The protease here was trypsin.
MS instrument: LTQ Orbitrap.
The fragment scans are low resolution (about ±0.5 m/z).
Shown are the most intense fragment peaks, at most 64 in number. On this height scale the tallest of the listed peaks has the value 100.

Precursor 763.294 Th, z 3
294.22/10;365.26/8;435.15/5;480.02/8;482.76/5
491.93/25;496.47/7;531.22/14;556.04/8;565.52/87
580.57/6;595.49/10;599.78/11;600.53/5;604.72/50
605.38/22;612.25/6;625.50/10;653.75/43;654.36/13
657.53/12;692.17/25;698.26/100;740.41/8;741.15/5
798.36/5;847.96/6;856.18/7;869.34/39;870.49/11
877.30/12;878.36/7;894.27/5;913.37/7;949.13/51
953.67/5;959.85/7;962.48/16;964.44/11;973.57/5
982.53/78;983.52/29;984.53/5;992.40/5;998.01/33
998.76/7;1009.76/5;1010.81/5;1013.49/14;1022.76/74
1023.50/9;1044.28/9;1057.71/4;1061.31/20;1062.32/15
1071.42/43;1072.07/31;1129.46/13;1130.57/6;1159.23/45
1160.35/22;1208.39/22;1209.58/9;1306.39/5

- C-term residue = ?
  Lysine, i.e. K.

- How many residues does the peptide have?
  Its length is 18 residues.

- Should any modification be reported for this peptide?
  Yes, it is modified: phosphorylation on S10 and phosphorylation on S12.

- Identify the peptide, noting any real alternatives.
  RLPEEDELFS[Phospho]DS[Phospho]DDDAFK [almost certain]

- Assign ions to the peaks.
  y2 at 294.22, y3 at 365.26, b7 2+ at 435.15, y4 at 480.02, b8 2+ at 491.93, y9-H3PO4 2+ at 531.22, b9 2+ at 565.52, b10-H3PO4 2+ at 599.78, y10-H3PO4 2+ at 604.72, b5 at 625.50, y10 2+ at 653.75, b11-H3PO4 2+ at 657.53, y6-H2O at 692.17, b6 at 740.41, b12-H3PO4 2+ at 741.15, b13-H3PO4 2+ at 798.36, b14-H3PO4 2+ at 856.18, b7 at 869.34, b7 13C at 870.49, y7 at 877.30, y7 13C at 878.36, y8-H3PO4 at 894.27, b15-H3PO4 2+ at 913.37, b16-H3PO4 2+ at 949.13, b15 2+ at 962.48, b8-H2O at 964.44, b8 at 982.53, b8 13C at 983.52, y8 at 992.40, b16 2+ at 998.01, y16 2+ at 1009.76, b17-H3PO4 2+ at 1022.76, y9-H3PO4 at 1061.31, y9-H3PO4 13C at 1062.32, b17 2+ at 1071.42, b9 at 1129.46, b9 13C at 1130.57, y9 at 1159.23, y9 13C at 1160.35, y10-H3PO4 at 1208.39, y10-H3PO4 13C at 1209.58, y10 at 1306.39

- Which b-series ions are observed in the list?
  b5, b6, b7, b8, b9, b15, b16 and b17.

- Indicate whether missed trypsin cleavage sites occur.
  1 missed, following R1.

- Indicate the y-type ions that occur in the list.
  y2, y3, y4, y7, y8, y9, y10 and y16.

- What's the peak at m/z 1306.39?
  The peak at m/z 1306.39 belongs to y10, i.e. the last 10 residues (FSDSDDDAFK), charge 1+.